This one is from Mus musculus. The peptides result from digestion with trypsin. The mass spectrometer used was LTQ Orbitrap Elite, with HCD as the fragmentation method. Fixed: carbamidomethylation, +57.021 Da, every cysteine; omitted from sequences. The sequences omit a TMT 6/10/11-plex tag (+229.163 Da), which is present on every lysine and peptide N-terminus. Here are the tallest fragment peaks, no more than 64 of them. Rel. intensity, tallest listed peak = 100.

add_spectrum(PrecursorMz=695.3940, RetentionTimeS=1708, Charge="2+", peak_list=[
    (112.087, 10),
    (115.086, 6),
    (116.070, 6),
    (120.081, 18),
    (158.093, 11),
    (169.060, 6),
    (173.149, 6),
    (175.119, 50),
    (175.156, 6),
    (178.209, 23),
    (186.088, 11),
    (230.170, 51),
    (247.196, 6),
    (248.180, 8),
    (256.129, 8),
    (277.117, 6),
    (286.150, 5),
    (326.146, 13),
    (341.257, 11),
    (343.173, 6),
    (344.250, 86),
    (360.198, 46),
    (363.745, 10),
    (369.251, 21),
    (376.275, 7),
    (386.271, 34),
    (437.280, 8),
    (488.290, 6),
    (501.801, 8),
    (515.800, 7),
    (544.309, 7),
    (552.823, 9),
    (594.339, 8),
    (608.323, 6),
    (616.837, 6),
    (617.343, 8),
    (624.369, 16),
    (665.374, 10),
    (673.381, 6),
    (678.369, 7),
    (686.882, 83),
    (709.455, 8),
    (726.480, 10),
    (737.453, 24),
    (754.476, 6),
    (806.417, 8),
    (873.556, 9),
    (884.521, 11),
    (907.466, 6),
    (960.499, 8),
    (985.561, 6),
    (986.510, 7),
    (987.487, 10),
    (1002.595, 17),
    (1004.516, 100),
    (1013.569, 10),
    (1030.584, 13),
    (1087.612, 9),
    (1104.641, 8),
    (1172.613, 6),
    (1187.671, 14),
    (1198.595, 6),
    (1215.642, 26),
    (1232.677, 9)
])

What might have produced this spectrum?
RPTGLFEGQR
Assignment confidence: 0.99

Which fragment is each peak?
- 175.119: y1+
- 360.198: y3+
- 806.417: y7+
- 907.466: y8+
- 1004.516: y9+
- 386.271: b1+
- 754.476: b5+
- 1030.584: b7+
- 515.800: b7++
- 1087.612: b8+
- 544.309: b8++
- 158.093: y1-NH3+
- 286.150: y2-NH3+
- 343.173: y3-NH3+
- 986.510: y9-H2O+
- 987.487: y9-NH3+
- 624.369: b4-NH3+
- 737.453: b5-NH3+
- 884.521: b6-NH3+
- 1013.569: b7-NH3+
- 726.480: a5+
- 1002.595: a7+
- 686.882: parent-NH3++
- 186.088: internal GQ
- 256.129: internal PTG
- 277.117: internal FE
- 112.087: imm. R-NH3
- 120.081: imm. F
- 230.170: tag ion

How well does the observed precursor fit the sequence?
The m/z calculates to 695.3936, so the error is +0.5 ppm.

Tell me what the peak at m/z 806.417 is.
Identity of m/z 806.417: y7+ - the last 7 residues (GLFEGQR), charge 1+.

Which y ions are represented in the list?
y1, y3, y7, y8 and y9.